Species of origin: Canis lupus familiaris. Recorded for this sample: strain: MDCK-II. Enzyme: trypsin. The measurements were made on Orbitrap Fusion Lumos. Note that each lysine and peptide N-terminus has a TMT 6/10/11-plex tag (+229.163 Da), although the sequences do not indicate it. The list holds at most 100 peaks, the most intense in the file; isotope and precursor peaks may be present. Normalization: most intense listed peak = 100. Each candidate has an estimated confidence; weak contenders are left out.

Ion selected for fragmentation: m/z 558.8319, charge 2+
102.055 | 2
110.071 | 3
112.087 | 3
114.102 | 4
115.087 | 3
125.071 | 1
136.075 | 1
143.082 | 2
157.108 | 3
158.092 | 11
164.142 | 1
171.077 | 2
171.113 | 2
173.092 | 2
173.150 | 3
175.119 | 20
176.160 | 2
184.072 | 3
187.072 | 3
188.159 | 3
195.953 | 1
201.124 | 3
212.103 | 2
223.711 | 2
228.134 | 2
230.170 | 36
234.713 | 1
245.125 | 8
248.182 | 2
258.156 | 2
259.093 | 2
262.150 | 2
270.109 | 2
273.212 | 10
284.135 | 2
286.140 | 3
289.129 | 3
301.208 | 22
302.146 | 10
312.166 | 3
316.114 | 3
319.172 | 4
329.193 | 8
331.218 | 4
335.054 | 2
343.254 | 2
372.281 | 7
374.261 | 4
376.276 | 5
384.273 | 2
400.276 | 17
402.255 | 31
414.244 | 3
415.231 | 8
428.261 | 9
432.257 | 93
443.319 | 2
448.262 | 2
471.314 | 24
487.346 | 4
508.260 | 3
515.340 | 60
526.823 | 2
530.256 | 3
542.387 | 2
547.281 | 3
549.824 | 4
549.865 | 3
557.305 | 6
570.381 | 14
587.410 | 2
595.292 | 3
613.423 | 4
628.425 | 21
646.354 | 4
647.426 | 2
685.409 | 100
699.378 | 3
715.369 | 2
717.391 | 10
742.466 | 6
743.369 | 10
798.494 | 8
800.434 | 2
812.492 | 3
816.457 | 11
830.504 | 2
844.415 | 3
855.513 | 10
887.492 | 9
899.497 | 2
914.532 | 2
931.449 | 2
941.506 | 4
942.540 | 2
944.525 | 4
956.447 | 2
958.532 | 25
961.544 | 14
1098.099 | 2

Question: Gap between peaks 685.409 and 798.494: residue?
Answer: The gap is 113.085, which matches leucine or isoleucine (L/I), residue mass 113.084.

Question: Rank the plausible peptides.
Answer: AVAVDLGSR (firm)

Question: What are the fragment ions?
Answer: immonium R-NH3 at 112.087, y1-H2O at 157.108, y1-NH3 at 158.092, int(VA) at 171.113, y1 at 175.119, intact tag at 230.170, y2-NH3 at 245.125, y2 at 262.150, a1 at 273.212, int(AVD) at 286.140, b1 at 301.208, y3-NH3 at 302.146, y3 at 319.172, a2 at 372.281, b2 at 400.276, y4-H2O at 414.244, y4-NH3 at 415.231, y4 at 432.257, a3 at 443.319, b3 at 471.314, y5-NH3 at 530.256, a4 at 542.387, y5 at 547.281, precursor-H2O++ at 549.824, b4 at 570.381, y6 at 646.354, b5 at 685.409, y7-H2O at 699.378, y7 at 717.391, b6 at 798.494, y8 at 816.457, b7 at 855.513, b8 at 942.540

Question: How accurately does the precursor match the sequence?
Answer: Error in ppm: -0.8 (calculated m/z 558.8324).

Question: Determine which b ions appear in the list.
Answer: b1, b2, b3, b4, b5, b6, b7 and b8.